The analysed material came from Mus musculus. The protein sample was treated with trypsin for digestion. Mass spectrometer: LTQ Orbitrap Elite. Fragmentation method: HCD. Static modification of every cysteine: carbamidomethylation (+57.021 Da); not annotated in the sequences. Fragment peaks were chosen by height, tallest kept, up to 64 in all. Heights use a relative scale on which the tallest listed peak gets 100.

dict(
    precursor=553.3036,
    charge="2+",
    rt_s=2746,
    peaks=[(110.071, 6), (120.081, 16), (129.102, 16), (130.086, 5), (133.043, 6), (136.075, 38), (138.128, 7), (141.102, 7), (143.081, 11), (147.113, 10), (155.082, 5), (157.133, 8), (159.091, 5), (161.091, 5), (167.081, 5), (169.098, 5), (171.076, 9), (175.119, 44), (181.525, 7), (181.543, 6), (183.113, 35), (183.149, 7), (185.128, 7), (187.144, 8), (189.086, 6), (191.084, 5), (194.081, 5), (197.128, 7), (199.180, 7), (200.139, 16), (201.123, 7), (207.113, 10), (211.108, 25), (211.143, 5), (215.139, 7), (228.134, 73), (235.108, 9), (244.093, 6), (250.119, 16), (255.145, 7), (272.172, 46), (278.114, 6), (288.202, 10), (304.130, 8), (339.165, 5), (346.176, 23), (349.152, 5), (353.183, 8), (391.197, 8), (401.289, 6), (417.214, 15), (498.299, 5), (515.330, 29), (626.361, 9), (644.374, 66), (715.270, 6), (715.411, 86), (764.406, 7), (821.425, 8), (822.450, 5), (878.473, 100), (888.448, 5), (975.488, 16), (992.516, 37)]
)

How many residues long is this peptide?
Length: 9 residues.

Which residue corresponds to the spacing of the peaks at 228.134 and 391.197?
The gap comes to 163.063. The residue that fits is tyrosine (Y), residue mass 163.063.

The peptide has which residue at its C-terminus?
Arginine, symbol R.

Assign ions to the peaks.
136.08 is imm. Y, 175.12 is y1, 200.14 is a2, 207.11 is internal YA-CO, 211.11 is b2-NH3, 228.13 is b2, 235.11 is internal YA, 244.09 is internal EN, 250.12 is internal NY-CO, 278.11 is internal NY, 288.20 is y2, 349.15 is internal NYA, 391.20 is b3, 401.29 is y3, 498.30 is y4-NH3, 515.33 is y4, 626.36 is y5-H2O, 644.37 is y5, 715.41 is y6, 878.47 is y7, 975.49 is y8-NH3, 992.52 is y8

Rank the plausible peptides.
LNYAENLLR (confidence 0.99)

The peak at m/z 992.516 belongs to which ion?
m/z 992.516 is identified as y8, representing the last 8 residues (NYAENLLR), charge 1+.

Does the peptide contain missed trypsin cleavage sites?
Missed sites: 0.

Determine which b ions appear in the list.
b2 and b3.